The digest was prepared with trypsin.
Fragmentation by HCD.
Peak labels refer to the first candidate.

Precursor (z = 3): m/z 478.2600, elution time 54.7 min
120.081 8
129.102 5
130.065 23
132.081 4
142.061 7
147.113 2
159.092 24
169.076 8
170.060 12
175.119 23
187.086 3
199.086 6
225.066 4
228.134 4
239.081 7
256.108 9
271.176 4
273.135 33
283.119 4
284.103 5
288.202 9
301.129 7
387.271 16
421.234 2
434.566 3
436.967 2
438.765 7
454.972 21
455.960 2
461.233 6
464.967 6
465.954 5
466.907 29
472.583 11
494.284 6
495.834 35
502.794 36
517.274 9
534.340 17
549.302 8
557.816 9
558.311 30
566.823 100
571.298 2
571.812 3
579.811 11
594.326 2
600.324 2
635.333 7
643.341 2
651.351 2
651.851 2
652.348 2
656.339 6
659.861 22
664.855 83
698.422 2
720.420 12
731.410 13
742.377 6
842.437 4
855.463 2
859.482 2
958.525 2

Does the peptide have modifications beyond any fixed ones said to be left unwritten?
No, none to report.

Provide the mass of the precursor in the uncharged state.
Result 1431.758 Da; calc: (m/z − 1.00728) × 3.

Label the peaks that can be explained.
  175.119 y1
  288.202 y2
  387.271 y3
  534.340 y4
  720.420 y5
  438.765 y6(2+)
  502.794 y7(2+)
  566.823 y8(2+)
  659.861 y9(2+)
  301.129 b2
  271.176 y2-NH3
  494.284 y7-NH3(2+)
  558.311 y8-NH3(2+)
  651.351 y9-NH3(2+)
  283.119 b2-H2O
  284.103 b2-NH3
  273.135 a2
  472.583 precursor-NH3(3+)
  120.081 immonium F
  159.092 immonium W
  651.851 y9-NH3(2+) isotope
  652.348 y9-NH3(2+) 2nd isotope

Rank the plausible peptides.
NWQQRWFVLR [firm]

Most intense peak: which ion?
Ion: y8(2+). m/z: 566.823. Corresponds to the last 8 residues (QQRWFVLR), charge 2+.

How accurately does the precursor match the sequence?
The calculated value is m/z 478.2581, and the resulting error is +4.0 ppm.

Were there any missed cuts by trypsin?
Count: 1. Location: after R5.